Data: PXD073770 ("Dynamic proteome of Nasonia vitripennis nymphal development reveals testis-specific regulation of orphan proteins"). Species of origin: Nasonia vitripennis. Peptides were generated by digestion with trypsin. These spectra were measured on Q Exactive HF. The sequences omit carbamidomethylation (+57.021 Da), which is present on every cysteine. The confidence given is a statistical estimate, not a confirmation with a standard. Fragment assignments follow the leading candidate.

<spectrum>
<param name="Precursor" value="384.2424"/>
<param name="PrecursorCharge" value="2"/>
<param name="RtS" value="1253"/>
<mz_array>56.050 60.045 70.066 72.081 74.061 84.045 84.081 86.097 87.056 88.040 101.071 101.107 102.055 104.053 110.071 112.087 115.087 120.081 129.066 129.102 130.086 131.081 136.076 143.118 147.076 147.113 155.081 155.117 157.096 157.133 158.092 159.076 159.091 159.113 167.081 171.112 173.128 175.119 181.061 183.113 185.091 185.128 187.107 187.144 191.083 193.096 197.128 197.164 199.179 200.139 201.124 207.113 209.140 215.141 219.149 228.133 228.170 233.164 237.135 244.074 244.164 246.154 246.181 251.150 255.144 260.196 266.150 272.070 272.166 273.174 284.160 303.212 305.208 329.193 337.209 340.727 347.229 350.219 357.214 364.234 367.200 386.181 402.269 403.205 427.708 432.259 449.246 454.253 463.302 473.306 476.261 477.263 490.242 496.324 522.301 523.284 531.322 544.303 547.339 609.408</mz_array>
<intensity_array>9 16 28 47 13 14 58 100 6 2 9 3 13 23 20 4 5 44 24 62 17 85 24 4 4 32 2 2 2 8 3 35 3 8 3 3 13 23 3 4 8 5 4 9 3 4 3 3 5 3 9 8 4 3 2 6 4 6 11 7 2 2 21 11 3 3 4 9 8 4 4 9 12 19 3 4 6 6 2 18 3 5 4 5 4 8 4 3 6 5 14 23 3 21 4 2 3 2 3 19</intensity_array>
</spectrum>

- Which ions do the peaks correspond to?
  147.113 -> y1+, 246.181 -> y2+, 496.324 -> y4+, 609.408 -> y5+, 305.208 -> y5++, 340.727 -> y6++, 159.076 -> b2+, 522.301 -> b5+, 129.102 -> y1-H2O+, 130.086 -> y1-NH3+, 228.170 -> y2-H2O+, 60.045 -> a1+, 131.081 -> a2+, 244.164 -> a3+, 350.219 -> internal LHV, 364.234 -> internal LLH, 463.302 -> internal LLHV, 72.081 -> imm V, 84.081 -> imm K-NH3, 86.097 -> imm L/I, 101.107 -> imm K, 110.071 -> imm H

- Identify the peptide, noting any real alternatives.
  SALLHVK
Chance of being right: 98%

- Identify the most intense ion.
  Peak m/z 86.097 -> imm L/I: the immonium ion of leucine or isoleucine.

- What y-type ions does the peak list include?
  y1, y2, y4, y5 and y6.

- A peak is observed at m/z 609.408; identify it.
  m/z: 609.408 | Ion: y5+ | Description: the last 5 residues (LLHVK), charge 1+

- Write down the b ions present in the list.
  b2 and b5.